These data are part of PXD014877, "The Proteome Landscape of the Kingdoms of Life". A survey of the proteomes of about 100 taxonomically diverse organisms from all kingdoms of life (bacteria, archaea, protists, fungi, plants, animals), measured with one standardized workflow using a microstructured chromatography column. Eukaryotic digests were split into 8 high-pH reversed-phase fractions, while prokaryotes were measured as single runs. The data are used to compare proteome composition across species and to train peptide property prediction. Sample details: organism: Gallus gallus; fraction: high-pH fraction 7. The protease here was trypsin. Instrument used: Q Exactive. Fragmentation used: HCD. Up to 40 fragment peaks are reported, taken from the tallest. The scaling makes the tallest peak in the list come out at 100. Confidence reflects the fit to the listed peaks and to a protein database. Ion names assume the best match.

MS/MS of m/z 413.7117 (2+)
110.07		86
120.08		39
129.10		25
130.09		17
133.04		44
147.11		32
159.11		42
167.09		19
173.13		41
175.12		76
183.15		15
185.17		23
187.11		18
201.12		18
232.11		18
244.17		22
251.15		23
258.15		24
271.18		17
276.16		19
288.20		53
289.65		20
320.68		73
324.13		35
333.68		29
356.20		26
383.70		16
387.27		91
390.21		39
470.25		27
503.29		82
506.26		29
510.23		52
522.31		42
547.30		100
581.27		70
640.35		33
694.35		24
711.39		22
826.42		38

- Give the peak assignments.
  immonium H (110.07) | y1 (175.12) | y5 2+ (320.68) | b3 (324.13) | y6 2+ (356.20) | y3 (390.21) | y4 (503.29) | y5 (640.35) | y6 (711.39) | p (826.42)

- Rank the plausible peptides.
  DAHLQSR (0.98)